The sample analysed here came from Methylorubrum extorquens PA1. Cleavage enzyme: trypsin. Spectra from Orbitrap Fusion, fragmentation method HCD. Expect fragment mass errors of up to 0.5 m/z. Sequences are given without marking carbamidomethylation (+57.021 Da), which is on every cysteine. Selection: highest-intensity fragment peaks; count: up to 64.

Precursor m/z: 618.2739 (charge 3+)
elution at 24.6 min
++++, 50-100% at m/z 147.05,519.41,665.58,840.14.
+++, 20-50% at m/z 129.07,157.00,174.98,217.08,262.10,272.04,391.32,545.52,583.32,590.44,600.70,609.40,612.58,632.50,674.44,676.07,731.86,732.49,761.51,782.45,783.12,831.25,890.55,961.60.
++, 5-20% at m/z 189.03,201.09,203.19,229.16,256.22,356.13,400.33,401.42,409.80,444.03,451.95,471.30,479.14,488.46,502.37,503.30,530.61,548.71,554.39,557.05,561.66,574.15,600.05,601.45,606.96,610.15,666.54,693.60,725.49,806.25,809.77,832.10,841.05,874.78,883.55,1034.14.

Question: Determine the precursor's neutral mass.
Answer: 1851.800 Da, where the mass equals 3 times (m/z − 1.00728).

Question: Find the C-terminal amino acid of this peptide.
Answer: It is arginine (R).

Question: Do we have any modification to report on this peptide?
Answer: No reportable modification.

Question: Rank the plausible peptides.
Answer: {"SSDTDEEKAEEIQESR": "confident, 99%"}

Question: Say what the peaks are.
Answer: 840.14: y14(2+) or b15(2+), 519.41: y4, 147.05: a2, 665.58: y11-H2O(2+), 782.45: y13(2+), 632.50: y5, 391.32: y3, 262.10: y2 or a3, 731.86: y12(2+) or b13(2+), 612.58: precursor-H2O(3+), 545.52: y9(2+), 761.51: y6, 961.60: y8, 890.55: y7, 674.44: y11(2+), 883.55: y15(2+), 610.15: y10(2+), 502.37: y4-NH3

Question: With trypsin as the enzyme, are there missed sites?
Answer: 1 (after K8).